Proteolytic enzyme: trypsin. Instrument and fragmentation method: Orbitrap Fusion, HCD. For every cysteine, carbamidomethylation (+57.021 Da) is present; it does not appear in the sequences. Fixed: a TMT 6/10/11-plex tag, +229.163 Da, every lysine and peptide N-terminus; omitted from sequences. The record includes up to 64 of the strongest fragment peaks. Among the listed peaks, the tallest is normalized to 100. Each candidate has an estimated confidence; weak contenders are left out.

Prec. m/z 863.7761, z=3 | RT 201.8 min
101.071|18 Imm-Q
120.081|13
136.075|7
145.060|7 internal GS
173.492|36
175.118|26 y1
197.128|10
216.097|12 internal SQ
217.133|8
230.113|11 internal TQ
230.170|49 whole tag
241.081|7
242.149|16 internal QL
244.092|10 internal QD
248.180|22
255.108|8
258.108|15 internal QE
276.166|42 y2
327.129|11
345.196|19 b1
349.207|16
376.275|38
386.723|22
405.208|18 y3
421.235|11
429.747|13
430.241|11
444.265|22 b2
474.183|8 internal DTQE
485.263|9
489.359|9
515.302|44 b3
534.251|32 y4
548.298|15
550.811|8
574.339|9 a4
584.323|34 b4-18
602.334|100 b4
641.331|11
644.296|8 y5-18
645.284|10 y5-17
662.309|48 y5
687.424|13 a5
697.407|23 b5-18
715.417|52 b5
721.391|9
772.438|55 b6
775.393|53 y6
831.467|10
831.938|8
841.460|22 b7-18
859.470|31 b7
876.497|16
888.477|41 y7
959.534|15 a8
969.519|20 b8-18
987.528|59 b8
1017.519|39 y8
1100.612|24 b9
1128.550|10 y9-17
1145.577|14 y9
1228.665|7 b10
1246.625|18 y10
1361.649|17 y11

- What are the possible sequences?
  DVASLGSQLQDTQELLQEETR - confident, 99%

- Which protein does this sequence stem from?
  Myosin-11 (A0A480XQF0), residues 1339 to 1359 (shared; other genes: 23).

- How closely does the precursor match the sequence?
  With a calculated m/z of 863.7784, the error comes to -2.6 ppm.